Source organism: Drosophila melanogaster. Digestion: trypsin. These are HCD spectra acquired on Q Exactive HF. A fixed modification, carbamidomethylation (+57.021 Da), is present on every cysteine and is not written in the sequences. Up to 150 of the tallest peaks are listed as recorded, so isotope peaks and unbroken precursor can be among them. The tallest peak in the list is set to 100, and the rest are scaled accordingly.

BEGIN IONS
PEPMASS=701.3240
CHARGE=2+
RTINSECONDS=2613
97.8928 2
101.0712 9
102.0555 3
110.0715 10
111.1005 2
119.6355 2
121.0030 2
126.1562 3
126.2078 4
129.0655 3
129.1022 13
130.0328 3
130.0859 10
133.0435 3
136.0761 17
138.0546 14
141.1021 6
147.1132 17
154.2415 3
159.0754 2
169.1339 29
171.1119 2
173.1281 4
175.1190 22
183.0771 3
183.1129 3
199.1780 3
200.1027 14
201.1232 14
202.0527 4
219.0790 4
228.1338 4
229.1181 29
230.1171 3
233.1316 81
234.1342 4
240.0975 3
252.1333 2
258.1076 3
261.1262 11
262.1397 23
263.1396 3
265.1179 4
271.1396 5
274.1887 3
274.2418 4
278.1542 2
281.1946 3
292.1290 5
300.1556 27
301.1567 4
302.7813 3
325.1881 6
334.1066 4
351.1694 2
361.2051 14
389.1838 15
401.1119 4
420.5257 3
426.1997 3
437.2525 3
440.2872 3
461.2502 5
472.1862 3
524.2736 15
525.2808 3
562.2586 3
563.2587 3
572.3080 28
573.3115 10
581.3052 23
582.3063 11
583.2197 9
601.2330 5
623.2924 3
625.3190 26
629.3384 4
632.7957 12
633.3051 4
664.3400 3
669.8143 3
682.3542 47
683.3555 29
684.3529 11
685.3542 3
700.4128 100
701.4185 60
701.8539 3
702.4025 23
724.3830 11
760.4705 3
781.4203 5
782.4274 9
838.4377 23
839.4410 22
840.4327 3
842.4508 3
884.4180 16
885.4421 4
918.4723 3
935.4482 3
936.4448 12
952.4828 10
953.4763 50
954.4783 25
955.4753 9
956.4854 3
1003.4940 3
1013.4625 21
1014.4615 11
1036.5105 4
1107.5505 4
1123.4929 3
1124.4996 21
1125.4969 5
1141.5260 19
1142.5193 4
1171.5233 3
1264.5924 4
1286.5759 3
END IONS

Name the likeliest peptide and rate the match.
M(+15.99)IQECVTYVDK (secure)

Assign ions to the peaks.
{"147.1132": "y1", "262.1397": "y2", "361.2051": "y3", "524.2736": "y4", "625.3190": "y5", "724.3830": "y6", "884.4180": "y7", "1013.4625": "y8", "1141.5260": "y9", "261.1262": "b2", "389.1838": "b3", "129.1022": "y1-H2O", "130.0859": "y1-NH3", "1124.4996": "y9-NH3", "562.2586": "y9-H2O++", "325.1881": "b3-CH4SO", "1123.4929": "b9-NH3", "233.1316": "a2", "101.0712": "Q immonium", "102.0555": "E immonium", "133.0435": "C(cam) immonium", "136.0761": "Y immonium", "234.1342": "a2 isotope", "525.2808": "y4 isotope", "1014.4615": "y8 isotope", "1125.4969": "y9-NH3 isotope", "1142.5193": "y9 isotope"}
Probable co-eluting peptide: IDAM(+15.99)NGVTGSYVR, charge 2, m/z 699.84; its peaks: y1 175.1190, b2 229.1181, y2 274.1887, b3 300.1556, y3 437.2525, y5 581.3052, y6 682.3542, y7 781.4203, y8 838.4377, y9 952.4828